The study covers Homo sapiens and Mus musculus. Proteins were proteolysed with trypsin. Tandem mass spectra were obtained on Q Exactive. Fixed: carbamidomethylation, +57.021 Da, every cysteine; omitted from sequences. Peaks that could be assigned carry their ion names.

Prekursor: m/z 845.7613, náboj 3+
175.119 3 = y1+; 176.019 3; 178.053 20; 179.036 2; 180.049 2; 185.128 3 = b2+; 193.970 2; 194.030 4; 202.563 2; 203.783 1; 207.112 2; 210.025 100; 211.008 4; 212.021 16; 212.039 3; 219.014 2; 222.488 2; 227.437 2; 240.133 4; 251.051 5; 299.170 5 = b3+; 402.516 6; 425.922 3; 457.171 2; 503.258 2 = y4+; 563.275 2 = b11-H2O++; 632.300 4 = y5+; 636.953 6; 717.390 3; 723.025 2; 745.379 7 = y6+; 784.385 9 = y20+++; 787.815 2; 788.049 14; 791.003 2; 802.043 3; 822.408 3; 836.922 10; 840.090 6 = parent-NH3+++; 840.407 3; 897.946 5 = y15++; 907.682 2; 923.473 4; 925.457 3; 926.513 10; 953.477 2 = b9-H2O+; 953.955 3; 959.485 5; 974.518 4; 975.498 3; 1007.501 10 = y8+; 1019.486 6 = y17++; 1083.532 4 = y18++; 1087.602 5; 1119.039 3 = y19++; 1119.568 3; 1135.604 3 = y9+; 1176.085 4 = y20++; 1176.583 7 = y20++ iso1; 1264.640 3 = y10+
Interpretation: AINAKDQTEATQEKYVLEEAQR - 99%
PTMs: none | Molecular formula: C107H175N31O40 | Monoisotopic mass: 2534.2613 Da | Cleavages seen: 12 of 21 | Precursor neutral mass: 2534.262 Da | Residues whose order the peaks leave open: A1-I2, D6-Q7, T8-Q12, Y15-V16, E19-Q21